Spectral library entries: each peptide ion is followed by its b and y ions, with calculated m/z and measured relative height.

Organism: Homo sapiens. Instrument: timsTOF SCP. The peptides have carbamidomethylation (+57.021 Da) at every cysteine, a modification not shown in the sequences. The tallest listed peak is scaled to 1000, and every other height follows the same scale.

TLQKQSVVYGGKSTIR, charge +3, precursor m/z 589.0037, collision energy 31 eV
[215.139, 823] (b2)
[288.203, 270] (y2)
[302.692, 381] (y5²⁺)
[331.203, 407] (y6²⁺)
[343.198, 230] (b3)
[343.695, 288] (b6²⁺)
[359.714, 460] (y7²⁺)
[389.251, 208] (y3)
[393.229, 119] (b7²⁺)
[441.246, 332] (y8²⁺)
[471.293, 155] (b4)
[476.283, 624] (y4)
[490.780, 372] (y9²⁺)
[583.830, 327] (y11²⁺)
[599.351, 376] (b5)
[604.378, 40] (y5)
[661.399, 221] (y6)
[686.383, 301] (b6)
[711.907, 44] (y13²⁺)
[718.421, 1000] (y7)
[775.936, 252] (y14²⁺)
[785.452, 265] (b7)
[881.484, 504] (y8)
[884.520, 159] (b8)
[980.552, 40] (y9)
[1079.621, 44] (y10)
[1166.653, 296] (y11)

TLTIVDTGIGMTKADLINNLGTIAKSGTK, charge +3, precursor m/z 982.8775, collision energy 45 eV
[215.139, 846] (b2)
[305.182, 548] (y3)
[316.187, 471] (b3)
[392.214, 567] (y4)
[429.271, 1000] (b4)
[431.753, 625] (y9²⁺)
[520.309, 673] (y5)
[528.339, 385] (b5)
[545.317, 452] (y11²⁺)
[591.346, 586] (y6)
[602.338, 481] (y12²⁺)
[704.430, 510] (y7)
[744.414, 404] (b7)
[759.398, 96] (b15²⁺)
[862.499, 106] (y9)
[975.583, 317] (y10)
[1210.147, 567] (y24²⁺)

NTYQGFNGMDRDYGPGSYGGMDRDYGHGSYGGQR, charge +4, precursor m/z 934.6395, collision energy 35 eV
[379.161, 385] (b3)
[417.220, 650] (y4)
[507.220, 723] (b4)
[541.244, 614] (y10²⁺)
[642.775, 675] (b11²⁺)
[724.337, 747] (y7)
[930.884, 1000] (b17²⁺)
[938.395, 108] (y17²⁺)
[1013.415, 229] (b9)
[1058.948, 542] (y20²⁺)
[1081.481, 434] (y10)
[1087.459, 446] (y21²⁺)

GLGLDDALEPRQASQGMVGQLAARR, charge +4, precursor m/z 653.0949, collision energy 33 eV
[228.134, 254] (b3)
[331.220, 385] (y2)
[341.218, 249] (b4)
[357.722, 426] (y6²⁺)
[386.233, 331] (y7²⁺)
[456.245, 260] (b5)
[473.294, 207] (y4)
[501.287, 414] (y9²⁺)
[529.798, 361] (y10²⁺)
[569.299, 284] (b11²⁺)
[586.378, 461] (y5)
[593.827, 1000] (y11²⁺)
[637.343, 461] (y12²⁺)
[642.309, 65] (b7)
[672.862, 432] (y13²⁺)
[712.362, 219] (b14²⁺)
[714.437, 189] (y6)
[736.891, 550] (y14²⁺)
[771.458, 497] (y7)
[870.527, 219] (y8)
[927.989, 485] (y17²⁺)
[1069.039, 503] (b21²⁺)
[1104.557, 53] (b22²⁺)

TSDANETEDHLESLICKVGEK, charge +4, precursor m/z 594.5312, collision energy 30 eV
[276.155, 659] (y2)
[333.177, 602] (y3)
[375.151, 875] (b4)
[417.231, 386] (y7²⁺)
[432.245, 602] (y4)
[550.710, 102] (b10²⁺)
[560.340, 670] (y5)
[581.810, 739] (y10²⁺)
[618.237, 330] (b6)
[638.352, 1000] (y11²⁺)
[720.371, 136] (y6)
[833.455, 648] (y7)
[943.962, 659] (y16²⁺)
[1033.571, 136] (y9)

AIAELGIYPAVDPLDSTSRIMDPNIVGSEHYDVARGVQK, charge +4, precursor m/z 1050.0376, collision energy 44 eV
[256.166, 662] (b3)
[275.171, 504] (y2)
[385.208, 756] (b4)
[431.261, 496] (y4)
[498.292, 716] (b5)
[518.283, 315] (y9²⁺)
[555.314, 536] (b6)
[586.812, 488] (y10²⁺)
[668.398, 1000] (b7)
[694.849, 527] (y12²⁺)
[757.468, 142] (y7)
[831.461, 315] (b8)
[1098.619, 370] (b11)

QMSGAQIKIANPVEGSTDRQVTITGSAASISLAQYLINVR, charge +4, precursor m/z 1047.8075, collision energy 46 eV
[274.187, 648] (y2)
[388.230, 114] (y3)
[501.314, 955] (y4)
[545.324, 761] (y9²⁺)
[603.255, 227] (b6)
[614.398, 341] (y5)
[645.382, 1000] (y11²⁺)
[777.462, 693] (y6)
[844.435, 455] (b8)
[905.520, 500] (y7)
[957.519, 102] (b9)
[976.557, 784] (y8)
[1089.641, 102] (y9)
[1156.587, 432] (b22²⁺)

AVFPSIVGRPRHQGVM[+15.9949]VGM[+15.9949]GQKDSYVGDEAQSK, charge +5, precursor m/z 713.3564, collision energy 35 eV
[234.145, 634] (y2)
[318.181, 129] (b3)
[362.203, 594] (y3)
[417.204, 89] (y8²⁺)
[433.241, 1000] (y4)
[562.283, 297] (y5)
[659.381, 89] (b12²⁺)
[663.812, 614] (y12²⁺)
[677.310, 525] (y6)
[714.419, 891] (b7)
[734.332, 604] (y7)
[829.870, 703] (y15²⁺)
[833.400, 396] (y8)
[927.541, 356] (b9)
[996.463, 505] (y9)